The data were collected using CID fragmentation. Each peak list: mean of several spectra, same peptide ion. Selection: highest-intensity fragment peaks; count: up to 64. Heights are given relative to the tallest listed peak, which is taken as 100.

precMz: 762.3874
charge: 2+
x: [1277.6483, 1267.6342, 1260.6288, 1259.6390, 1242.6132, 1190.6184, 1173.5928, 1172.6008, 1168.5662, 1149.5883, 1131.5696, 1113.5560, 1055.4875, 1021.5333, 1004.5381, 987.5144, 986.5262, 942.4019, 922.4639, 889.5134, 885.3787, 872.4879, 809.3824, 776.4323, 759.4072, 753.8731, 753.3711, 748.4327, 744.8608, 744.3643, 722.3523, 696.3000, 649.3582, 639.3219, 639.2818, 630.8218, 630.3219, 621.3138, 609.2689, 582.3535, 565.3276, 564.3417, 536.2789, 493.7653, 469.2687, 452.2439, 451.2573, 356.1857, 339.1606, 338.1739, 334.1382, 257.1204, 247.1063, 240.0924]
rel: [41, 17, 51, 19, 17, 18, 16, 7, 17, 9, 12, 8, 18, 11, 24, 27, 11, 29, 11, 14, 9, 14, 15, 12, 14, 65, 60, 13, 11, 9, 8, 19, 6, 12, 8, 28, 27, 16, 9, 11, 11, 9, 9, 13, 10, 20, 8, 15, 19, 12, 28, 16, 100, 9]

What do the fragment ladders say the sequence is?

With a charge of 2+, the precursor at m/z 762.3874 amounts to 1522.760 Da as a neutral molecule.

y-ion ladder, read starting at the C-terminus, from H2O plus a proton (19.018):
y2 247.1063: +228.0885 = possibly M + P, or N + N (order not shown)
y3 334.1382: +87.0319 = S
y? 885.3787: +551.2405 = a gap that this step does not resolve
y? 942.4019: +57.0232 = G
y? 1055.4875: +113.0856 = L/I
y? 1168.5662: +113.0787 = L/I
y? 1267.6342: +99.0680 = V
The last y ion falls 256.13 short of MH+, which corresponds to possibly Q + Q

b ions, from the N-terminus, starting at a proton (1.007):
b2 257.1204: +256.1131 = possibly Q + Q
b3 356.1857: +99.0653 = V
b4 469.2687: +113.0830 = L/I
b5 582.3535: +113.0848 = L/I
b7 776.4323: +194.0788 = possibly G + H (order not shown)
b8 889.5134: +113.0811 = L/I
b9 1004.5381: +115.0247 = D
b10 1190.6184: +186.0803 = W
b11 1277.6483: +87.0299 = S
Between the last b ion and the whole peptide (MH+ - H2O): 228.11 = possibly D + L/I, or E + V, or M + P (order not shown)

Given the precursor mass, the b ion at 776.4323 and the y ion at 885.3787 break bonds that are 137.04 apart: H

The steps fix [256.1131]VLLGHLDWS[228.0885], where a mass stands for residues that they leave open. L is written for L/I.

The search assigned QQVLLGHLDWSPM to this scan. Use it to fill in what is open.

256.1131 = QQ (calculated 256.117)
228.0885 = PM (calculated 228.093)
Whole peptide: calculated 1522.760 Da, measured 1522.760.

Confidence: 0.99
Peak assignments: 240.0924 -> b2-NH3 | 247.1063 -> y2 | 257.1204 -> b2 | 334.1382 -> y3 | 338.1739 -> b3-H2O | 339.1606 -> b3-NH3 | 356.1857 -> b3 | 451.2573 -> b4-H2O | 452.2439 -> b4-NH3 | 469.2687 -> b4 | 493.7653 -> b9-H2O 2+ | 564.3417 -> b5-H2O | 565.3276 -> b5-NH3 | 582.3535 -> b5 | 630.3219 -> b11-H2O 2+ | 630.8218 -> b11-NH3 2+ | 639.3219 -> b11 2+ | 748.4327 -> a7 | 753.3711 -> precursor-H2O 2+ | 753.8731 -> precursor-NH3 2+ | 759.4072 -> b7-NH3 | 776.4323 -> b7 | 872.4879 -> b8-NH3 | 885.3787 -> y7 | 889.5134 -> b8 | 942.4019 -> y8 | 986.5262 -> b9-H2O | 987.5144 -> b9-NH3 | 1004.5381 -> b9 | 1055.4875 -> y9 | 1168.5662 -> y10 | 1172.6008 -> b10-H2O | 1173.5928 -> b10-NH3 | 1190.6184 -> b10 | 1259.6390 -> b11-H2O | 1260.6288 -> b11-NH3 | 1267.6342 -> y11 | 1277.6483 -> b11